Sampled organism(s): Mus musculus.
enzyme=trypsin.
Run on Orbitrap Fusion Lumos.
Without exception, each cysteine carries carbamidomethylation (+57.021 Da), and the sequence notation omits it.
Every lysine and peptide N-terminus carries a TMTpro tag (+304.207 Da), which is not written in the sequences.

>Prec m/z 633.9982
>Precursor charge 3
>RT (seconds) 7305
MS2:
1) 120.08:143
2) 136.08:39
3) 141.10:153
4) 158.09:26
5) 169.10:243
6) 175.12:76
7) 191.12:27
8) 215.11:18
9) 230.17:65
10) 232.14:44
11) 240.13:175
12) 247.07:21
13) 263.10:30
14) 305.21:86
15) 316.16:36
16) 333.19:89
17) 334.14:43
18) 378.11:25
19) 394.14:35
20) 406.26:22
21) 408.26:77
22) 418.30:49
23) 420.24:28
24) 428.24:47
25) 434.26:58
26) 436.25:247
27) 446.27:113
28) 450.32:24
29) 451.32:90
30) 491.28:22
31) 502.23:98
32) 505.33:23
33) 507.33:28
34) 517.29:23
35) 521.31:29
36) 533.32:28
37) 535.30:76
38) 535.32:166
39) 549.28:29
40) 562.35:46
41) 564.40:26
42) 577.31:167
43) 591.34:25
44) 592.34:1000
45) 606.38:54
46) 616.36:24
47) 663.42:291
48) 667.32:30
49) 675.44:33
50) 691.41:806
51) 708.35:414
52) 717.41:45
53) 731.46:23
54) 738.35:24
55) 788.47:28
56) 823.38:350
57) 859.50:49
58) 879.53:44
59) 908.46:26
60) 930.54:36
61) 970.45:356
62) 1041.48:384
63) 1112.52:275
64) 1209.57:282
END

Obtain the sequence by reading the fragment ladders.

Converting the precursor at m/z 633.9982 (3+) to neutral mass gives 1898.973 Da.

y ions in order from the C-terminus, measured from water plus a proton (19.018):
y1 175.12: +156.10 = R
y2 232.14: +57.02 = G
y3 333.19: +101.05 = T
y4 446.27: +113.08 = L/I
y5 577.31: +131.04 = M
y6 708.35: +131.04 = M
y7 823.38: +115.03 = D
y8 970.45: +147.07 = F
y9 1041.48: +71.03 = A
y10 1112.52: +71.04 = A
y11 1209.57: +97.05 = P
From the end of the y ladder to the whole peptide (MH+): 690.41 = residues not identified by this step

Reading from the N-terminal end, the b series starts at a proton (1.007):
b1 436.25: +435.24 = M with the terminal +304.21
b2 535.32: +99.07 = V
b3 592.34: +57.02 = G
b4 691.41: +99.07 = V
b5 788.47: +97.06 = P
b6 859.50: +71.03 = A
b7 930.54: +71.04 = A

The matched peptide reads MVGVPAAFDMMLTGR and has a calculated mass of 1898.974 Da. The masses do not tell L from I, so that choice is not read from the ladders.

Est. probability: 0.99
Matched peaks: 120.08 is imm(F) | 141.10 is int(PA-CO) | 158.09 is y1-NH3 | 169.10 is int(PA) | 175.12 is y1 | 215.11 is y2-NH3 | 232.14 is y2 | 240.13 is int(PAA) | 247.07 is int(DM) | 263.10 is int(FD) | 305.21 is tag ion | 316.16 is y3-NH3 | 333.19 is y3 | 334.14 is int(AFD) | 378.11 is int(DMM) | 394.14 is int(FDM) | 408.26 is a1 | 436.25 is b1 | 446.27 is y4 | 502.23 is int(PAAFD) | 507.33 is a2 | 535.32 is b2 | 577.31 is y5 | 592.34 is b3 | 663.42 is a4 | 691.41 is b4 | 708.35 is y6 | 788.47 is b5 | 823.38 is y7 | 859.50 is b6 | 930.54 is b7 | 970.45 is y8 | 1041.48 is y9 | 1112.52 is y10 | 1209.57 is y11